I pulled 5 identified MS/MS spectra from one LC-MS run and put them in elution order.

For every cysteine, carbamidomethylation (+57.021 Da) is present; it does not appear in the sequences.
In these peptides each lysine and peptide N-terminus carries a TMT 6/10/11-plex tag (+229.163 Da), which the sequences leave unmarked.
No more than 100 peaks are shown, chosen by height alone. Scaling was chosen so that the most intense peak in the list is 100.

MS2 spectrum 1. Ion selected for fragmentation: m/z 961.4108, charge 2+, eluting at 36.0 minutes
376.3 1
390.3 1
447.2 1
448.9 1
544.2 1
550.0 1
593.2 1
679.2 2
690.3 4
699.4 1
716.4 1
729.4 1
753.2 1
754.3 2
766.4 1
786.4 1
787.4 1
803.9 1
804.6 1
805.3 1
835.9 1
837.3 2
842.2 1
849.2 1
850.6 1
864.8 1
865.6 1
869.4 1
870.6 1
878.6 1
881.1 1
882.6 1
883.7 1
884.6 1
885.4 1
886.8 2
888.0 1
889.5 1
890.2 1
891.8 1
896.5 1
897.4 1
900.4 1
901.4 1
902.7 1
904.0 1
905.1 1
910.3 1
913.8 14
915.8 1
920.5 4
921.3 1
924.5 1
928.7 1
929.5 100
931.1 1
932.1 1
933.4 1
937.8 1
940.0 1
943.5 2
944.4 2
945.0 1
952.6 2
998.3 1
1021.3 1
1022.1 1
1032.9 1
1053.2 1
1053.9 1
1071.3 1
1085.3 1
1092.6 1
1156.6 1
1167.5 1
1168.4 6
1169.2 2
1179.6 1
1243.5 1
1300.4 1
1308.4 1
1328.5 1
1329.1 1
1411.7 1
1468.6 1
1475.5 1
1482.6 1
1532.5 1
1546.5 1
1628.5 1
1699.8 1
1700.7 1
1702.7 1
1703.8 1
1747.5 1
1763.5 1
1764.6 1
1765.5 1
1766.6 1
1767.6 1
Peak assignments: [(754.3, "y4"), (1168.4, "b8"), (1169.2, "b8 isotope")]
Match: CCESASEDCM[Oxidation]AK, fairly confident, 90%

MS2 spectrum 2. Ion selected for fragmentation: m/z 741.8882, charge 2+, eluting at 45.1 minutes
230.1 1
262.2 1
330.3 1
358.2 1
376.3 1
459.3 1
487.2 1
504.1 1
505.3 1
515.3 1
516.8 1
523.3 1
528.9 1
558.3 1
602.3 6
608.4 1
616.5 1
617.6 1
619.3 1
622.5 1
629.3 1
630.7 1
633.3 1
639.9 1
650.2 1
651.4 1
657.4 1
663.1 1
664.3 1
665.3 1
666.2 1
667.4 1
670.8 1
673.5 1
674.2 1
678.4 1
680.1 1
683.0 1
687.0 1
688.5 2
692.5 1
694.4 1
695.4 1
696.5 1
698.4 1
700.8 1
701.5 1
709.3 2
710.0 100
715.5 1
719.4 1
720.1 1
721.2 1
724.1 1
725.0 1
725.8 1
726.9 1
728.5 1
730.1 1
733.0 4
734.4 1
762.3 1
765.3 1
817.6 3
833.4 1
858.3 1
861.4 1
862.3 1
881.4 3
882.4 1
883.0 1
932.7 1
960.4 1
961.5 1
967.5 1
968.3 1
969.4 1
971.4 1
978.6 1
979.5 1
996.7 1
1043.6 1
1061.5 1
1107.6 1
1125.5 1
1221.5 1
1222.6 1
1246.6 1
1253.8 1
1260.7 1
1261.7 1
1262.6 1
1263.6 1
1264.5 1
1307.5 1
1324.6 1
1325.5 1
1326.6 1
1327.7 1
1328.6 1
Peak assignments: [(881.4, "y5"), (602.3, "b3"), (733.0, "parent-H2O++"), (882.4, "y5 isotope")]
Match: QEDCVVM[Oxidation]K, fairly confident, 90%

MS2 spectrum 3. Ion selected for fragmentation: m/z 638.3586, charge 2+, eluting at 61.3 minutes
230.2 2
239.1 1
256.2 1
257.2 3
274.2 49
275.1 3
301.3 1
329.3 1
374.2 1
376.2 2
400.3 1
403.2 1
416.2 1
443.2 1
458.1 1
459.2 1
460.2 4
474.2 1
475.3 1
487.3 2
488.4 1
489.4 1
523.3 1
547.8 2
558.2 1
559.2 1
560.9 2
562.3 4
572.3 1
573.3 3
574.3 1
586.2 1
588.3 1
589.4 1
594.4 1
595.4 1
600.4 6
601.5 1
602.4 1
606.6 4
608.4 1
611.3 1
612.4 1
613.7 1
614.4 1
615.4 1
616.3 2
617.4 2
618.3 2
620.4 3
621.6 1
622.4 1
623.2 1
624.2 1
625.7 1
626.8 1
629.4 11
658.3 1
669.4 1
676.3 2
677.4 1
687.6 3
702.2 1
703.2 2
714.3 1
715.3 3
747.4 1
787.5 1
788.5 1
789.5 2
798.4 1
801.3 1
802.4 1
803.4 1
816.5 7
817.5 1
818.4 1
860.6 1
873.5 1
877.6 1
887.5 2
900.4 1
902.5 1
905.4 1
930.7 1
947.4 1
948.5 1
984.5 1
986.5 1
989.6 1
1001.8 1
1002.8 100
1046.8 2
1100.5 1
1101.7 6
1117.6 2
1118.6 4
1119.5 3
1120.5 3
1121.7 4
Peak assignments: [(274.2, "y2"), (460.2, "y4"), (487.3, "b3"), (600.4, "b4"), (816.5, "b6"), (887.5, "b7"), (1002.8, "b8"), (1101.7, "b9"), (257.2, "y2-NH3"), (629.4, "parent-H2O++"), (488.4, "b3 isotope"), (601.5, "b4 isotope"), (817.5, "b6 isotope")]
Match: GSLLSEADVR, confident, 99%

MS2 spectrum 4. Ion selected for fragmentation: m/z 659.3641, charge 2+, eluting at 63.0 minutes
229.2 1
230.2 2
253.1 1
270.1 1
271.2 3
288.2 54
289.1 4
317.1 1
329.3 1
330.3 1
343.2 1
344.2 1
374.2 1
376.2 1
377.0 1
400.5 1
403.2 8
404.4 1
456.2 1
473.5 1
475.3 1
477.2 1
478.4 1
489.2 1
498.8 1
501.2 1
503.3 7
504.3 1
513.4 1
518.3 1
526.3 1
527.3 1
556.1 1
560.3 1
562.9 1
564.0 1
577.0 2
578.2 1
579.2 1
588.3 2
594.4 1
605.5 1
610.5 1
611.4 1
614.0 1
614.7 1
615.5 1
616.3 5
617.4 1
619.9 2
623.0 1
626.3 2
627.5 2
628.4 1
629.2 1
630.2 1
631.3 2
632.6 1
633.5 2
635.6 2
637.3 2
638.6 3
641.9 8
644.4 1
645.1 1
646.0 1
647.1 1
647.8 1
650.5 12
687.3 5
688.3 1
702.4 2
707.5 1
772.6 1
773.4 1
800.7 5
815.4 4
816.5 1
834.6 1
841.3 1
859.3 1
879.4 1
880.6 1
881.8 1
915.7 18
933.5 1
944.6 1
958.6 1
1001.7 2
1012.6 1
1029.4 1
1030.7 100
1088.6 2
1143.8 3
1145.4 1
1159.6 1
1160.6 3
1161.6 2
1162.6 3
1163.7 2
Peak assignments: [(288.2, "y2"), (403.2, "y3"), (815.4, "y7"), (503.3, "b3"), (616.3, "b4"), (687.3, "b5"), (800.7, "b6"), (915.7, "b7"), (1030.7, "b8"), (1143.8, "b9"), (271.2, "y2-NH3"), (650.5, "parent-H2O++"), (404.4, "y3 isotope"), (504.3, "b3 isotope"), (617.4, "b4 isotope"), (688.3, "b5 isotope"), (816.5, "y7 isotope")]
Match: SGEIAIDDIR, confident, 99%

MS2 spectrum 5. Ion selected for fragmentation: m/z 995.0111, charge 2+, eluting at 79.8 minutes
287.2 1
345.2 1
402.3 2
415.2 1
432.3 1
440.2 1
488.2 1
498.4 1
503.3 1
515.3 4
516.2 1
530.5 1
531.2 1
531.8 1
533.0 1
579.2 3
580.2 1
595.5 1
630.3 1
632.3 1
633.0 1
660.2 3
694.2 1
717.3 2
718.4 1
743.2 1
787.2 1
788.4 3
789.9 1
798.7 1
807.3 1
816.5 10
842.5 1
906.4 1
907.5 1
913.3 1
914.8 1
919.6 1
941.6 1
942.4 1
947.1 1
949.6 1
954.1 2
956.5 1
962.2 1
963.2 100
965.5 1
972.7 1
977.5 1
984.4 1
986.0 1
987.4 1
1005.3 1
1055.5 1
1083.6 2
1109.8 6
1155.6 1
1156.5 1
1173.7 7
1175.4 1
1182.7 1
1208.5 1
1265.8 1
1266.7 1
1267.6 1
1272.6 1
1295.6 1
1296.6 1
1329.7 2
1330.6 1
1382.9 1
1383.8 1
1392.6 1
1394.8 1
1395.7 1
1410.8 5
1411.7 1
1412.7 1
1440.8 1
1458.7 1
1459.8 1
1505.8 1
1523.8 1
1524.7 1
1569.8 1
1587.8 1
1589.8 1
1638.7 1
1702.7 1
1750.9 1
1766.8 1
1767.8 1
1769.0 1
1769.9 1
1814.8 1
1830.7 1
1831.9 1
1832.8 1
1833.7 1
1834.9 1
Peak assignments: [(579.2, "y5"), (1173.7, "y11"), (402.3, "b2"), (660.2, "b4"), (717.3, "b5"), (816.5, "b6"), (1410.8, "b12"), (788.4, "a6"), (580.2, "y5 isotope"), (718.4, "b5 isotope"), (1411.7, "b12 isotope")]
Match: GDEEGVPAVVIDM[Oxidation]SGLR, confident, 99%

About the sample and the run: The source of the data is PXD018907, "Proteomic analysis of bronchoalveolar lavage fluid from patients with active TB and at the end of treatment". The sample was obtained from Homo sapiens. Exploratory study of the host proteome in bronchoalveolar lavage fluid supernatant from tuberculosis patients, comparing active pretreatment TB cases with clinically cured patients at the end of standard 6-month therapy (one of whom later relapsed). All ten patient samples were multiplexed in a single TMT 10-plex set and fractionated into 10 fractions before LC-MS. Recorded for this sample: material: bronchoalveolar lavage fluid supernatant; mixed groups: active TB pretreatment and end of treatment in one TMT set; extract: albumin and IgG depleted, C18 StageTip fractionated peptides; fraction: fraction 2. The proteins were cleaved with trypsin. These are CID spectra acquired on Orbitrap Fusion Lumos. Fragment m/z values are accurate only to about 0.5.